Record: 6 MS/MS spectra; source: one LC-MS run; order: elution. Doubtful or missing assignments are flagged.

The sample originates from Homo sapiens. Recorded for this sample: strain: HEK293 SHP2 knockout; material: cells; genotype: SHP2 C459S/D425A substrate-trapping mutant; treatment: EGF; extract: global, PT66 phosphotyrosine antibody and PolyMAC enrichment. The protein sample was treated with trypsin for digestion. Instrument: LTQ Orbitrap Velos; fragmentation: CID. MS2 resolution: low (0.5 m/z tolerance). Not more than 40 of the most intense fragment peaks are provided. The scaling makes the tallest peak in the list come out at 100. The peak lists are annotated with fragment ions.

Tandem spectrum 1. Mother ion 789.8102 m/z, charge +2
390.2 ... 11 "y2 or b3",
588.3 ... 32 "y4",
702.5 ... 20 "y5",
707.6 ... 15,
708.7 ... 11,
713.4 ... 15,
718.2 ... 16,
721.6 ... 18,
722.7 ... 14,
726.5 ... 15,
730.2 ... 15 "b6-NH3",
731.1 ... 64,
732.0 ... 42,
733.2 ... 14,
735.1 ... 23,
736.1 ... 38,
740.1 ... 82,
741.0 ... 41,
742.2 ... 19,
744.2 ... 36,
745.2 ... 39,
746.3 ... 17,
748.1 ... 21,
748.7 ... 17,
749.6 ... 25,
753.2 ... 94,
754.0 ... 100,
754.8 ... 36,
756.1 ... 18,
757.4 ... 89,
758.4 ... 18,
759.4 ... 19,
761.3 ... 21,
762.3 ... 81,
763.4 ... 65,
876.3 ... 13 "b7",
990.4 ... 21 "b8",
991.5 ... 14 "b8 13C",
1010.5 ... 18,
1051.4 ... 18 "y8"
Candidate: M[Oxidation]QNHGYENPTY[Phospho]K with an M+1 precursor
Estimated probability: 0.40
Other candidates: M[Oxidation]QNHGYENPT[Phospho]YK with an M+1 precursor - 0.15; other - 0.45
Same sequence; the site is what is uncertain.
Observed mass: 1577.606 Da (M+1 peak)

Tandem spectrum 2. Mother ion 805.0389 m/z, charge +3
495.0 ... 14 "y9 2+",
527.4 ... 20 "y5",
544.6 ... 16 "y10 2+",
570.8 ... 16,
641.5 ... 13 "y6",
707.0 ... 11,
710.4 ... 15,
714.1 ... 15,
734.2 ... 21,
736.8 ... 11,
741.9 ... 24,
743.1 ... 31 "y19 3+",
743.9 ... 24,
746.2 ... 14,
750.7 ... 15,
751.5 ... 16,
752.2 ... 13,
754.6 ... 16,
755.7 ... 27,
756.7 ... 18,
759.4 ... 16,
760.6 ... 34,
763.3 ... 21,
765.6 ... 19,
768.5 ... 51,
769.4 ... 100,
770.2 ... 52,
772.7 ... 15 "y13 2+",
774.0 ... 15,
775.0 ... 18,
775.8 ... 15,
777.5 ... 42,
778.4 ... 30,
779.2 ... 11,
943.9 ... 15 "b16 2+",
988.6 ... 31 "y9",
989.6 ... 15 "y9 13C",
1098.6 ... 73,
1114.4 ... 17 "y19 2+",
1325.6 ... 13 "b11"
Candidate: ANPQERDGVY[Phospho]DVPLHNPPDAK with an M+1 precursor
Estimated probability: 0.35
Other candidates: AN[Deamidated]PQERDGVY[Phospho]DVPLHNPPDAK - 0.25; ANPQERDGVY[Phospho]DVPLHN[Deamidated]PPDAK - 0.10; ANPQ[Deamidated]ERDGVY[Phospho]DVPLHNPPDAK - 0.10; other - 0.20
The extra dalton could be deamidation or an isotope peak.
Observed mass: 2412.095 Da (M+1 peak)

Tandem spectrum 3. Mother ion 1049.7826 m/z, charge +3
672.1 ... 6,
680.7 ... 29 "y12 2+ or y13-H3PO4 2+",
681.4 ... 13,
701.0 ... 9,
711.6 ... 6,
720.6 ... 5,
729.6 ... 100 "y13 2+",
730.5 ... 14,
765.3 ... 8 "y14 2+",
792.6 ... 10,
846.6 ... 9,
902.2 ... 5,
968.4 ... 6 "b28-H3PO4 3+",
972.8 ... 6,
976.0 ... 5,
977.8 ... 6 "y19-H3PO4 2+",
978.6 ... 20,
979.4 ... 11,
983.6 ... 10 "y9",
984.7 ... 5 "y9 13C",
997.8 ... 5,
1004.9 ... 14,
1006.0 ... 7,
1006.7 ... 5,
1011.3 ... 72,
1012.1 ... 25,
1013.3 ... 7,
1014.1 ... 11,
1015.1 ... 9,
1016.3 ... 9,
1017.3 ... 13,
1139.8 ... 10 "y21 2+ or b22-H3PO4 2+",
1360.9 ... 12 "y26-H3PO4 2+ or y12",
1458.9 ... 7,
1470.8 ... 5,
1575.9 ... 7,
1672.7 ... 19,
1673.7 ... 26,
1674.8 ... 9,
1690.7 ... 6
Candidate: QEASTGQS[Phospho]PEDHASLAPPLS[Phospho]PDHSSLEAK with an M+1 precursor
Estimated probability: 0.20
Other candidates: QEAS[Phospho]TGQSPEDHASLAPPLS[Phospho]PDHSSLEAK with an M+1 precursor - 0.10; other - 0.70
Same sequence; the site is what is uncertain.
Observed mass: 3146.326 Da (M+1 peak)

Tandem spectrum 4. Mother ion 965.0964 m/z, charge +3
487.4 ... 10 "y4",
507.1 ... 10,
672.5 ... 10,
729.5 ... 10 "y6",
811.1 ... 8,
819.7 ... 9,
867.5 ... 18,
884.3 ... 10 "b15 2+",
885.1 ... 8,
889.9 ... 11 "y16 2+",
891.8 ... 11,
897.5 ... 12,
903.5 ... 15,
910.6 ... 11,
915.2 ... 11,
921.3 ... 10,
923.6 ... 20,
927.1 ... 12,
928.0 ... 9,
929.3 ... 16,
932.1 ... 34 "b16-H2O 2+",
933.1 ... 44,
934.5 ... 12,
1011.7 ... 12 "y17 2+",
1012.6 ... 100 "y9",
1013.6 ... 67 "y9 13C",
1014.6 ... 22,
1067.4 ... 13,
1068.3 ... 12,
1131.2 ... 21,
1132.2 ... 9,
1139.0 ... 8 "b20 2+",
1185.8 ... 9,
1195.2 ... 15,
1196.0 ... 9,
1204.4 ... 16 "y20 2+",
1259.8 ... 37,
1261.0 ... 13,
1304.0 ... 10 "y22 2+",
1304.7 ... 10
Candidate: ANTAQEQQY[Phospho]GSHEENLPADLEALQR with an M+1 precursor
Estimated probability: 0.45
Other candidates: ANT[Phospho]AQEQQYGSHEENLPADLEALQR with an M+1 precursor - 0.15; ANTAQEQQYGS[Phospho]HEENLPADLEALQR with an M+1 precursor - 0.05; ANTAQEQQY[Phospho]GSHEEN[Deamidated]LPADLEALQR - 0.05; other - 0.30
Observed mass: 2892.267 Da (M+1 peak)

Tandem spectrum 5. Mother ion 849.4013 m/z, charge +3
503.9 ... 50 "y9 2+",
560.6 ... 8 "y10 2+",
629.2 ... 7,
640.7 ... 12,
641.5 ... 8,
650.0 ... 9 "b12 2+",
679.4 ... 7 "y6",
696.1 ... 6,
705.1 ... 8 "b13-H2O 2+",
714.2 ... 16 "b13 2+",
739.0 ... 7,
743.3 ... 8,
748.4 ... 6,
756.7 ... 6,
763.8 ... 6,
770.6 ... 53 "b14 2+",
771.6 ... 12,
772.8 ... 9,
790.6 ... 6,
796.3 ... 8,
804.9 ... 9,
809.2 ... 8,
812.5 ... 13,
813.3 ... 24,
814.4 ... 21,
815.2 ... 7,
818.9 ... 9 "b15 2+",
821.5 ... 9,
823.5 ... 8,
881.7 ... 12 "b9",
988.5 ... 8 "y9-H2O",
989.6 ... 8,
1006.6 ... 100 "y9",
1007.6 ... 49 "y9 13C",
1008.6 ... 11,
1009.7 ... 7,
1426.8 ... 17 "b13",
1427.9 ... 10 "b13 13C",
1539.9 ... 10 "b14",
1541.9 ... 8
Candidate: VLAPASTLQSSY[Phospho]QIPTENSMTAR with an M+1 precursor
Estimated probability: 0.35
Other candidates: VLAPASTLQS[Phospho]SYQIPTENSMTAR with an M+1 precursor - 0.05; VLAPASTLQSS[Phospho]YQIPTENSMTAR with an M+1 precursor - 0.05; VLAPAS[Phospho]TLQSSYQIPTENSMTAR with an M+1 precursor - 0.05; other - 0.50
Same sequence; the site is what is uncertain.
Observed mass: 2545.182 Da (M+1 peak)

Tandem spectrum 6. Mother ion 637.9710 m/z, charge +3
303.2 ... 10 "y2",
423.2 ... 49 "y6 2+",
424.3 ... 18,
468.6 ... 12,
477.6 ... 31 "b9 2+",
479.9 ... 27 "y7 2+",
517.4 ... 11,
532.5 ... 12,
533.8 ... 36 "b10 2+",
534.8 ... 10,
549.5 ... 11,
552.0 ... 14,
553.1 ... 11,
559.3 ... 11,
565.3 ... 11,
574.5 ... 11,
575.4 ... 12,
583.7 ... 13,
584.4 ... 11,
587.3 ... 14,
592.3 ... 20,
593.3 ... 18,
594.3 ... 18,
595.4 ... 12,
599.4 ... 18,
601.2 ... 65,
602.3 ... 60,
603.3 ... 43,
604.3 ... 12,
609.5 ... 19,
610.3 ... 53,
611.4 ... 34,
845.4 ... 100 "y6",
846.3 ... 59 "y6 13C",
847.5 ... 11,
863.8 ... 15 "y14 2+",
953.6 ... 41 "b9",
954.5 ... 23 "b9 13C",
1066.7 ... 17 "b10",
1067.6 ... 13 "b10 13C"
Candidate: GQENQLVALIPY[Phospho]SDQR with an M+1 precursor
Estimated probability: 0.65
Other candidates: other - 0.35
Observed mass: 1910.891 Da (M+1 peak)